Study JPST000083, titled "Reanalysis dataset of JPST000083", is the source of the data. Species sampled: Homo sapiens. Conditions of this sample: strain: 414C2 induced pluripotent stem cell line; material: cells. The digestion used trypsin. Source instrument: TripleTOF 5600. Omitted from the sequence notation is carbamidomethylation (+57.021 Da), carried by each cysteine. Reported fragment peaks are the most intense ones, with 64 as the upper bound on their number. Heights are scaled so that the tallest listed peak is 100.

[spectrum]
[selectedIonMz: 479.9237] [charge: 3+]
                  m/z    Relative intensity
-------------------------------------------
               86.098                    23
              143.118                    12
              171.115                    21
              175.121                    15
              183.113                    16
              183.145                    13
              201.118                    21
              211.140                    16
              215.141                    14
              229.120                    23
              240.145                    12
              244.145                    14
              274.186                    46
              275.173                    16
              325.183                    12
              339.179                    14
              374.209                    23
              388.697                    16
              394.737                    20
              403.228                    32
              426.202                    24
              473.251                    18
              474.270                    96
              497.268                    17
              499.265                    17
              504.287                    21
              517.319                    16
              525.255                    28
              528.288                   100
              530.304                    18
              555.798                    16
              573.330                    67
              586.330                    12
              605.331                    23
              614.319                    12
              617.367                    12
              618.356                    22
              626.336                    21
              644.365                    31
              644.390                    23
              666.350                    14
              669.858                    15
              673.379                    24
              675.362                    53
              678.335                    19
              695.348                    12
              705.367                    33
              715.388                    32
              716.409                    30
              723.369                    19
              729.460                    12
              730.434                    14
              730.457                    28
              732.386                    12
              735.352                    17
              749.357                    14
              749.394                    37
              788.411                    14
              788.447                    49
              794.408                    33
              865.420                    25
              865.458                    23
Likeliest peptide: VPAEGAPTAAVAEVR
Estimated probability: 99%
Calculated monoisotopic mass: 1436.7623 Da
Error: -9.1 ppm
Bonds covered: 8 of 14
Protein's organism: Homo sapiens
Measured neutral mass: 1436.749 Da
Residues whose order the peaks leave open: P2-T8
Ion assignments: y1 = 175.121, y2 = 274.186, y3 = 403.228, y4 = 474.270, y5 = 573.330, y6 = 644.365, y14^2 = 669.858, b8 = 723.369, b9 = 794.408, b10 = 865.458, y4-NH3^2 = 229.120, b8-H2O = 705.367, PAEGA internal = 426.202